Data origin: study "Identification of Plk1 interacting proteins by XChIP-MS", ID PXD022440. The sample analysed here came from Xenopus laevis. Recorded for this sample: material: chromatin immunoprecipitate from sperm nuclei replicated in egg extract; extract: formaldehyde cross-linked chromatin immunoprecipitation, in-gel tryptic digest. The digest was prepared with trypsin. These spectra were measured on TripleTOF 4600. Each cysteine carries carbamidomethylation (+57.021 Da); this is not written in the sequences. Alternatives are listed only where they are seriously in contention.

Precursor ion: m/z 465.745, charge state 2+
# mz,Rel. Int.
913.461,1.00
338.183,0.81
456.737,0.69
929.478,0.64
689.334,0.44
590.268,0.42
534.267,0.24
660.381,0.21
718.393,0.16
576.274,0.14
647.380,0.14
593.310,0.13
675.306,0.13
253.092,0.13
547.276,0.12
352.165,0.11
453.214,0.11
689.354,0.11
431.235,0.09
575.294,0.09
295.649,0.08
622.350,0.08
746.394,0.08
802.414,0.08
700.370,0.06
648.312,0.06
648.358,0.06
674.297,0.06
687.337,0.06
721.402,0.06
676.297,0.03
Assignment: QIVHDYR [confident]
Modified residues: none
Monoisotopic mass: 929.4719 Da
Share of listed intensity explained: 48%
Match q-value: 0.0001
Protein: Sidoreflexin (sfxn1.L, Q0IHC3)
Protein positions: 49-55
Annotation:
y2 338.183
prec-H2O(2+) 456.737
y5 689.334
y4 590.268
b5-NH3 576.274
b5 593.310
internal HD 253.092
internal VHD 352.165
y3 453.214
b5-H2O 575.294
y6 802.414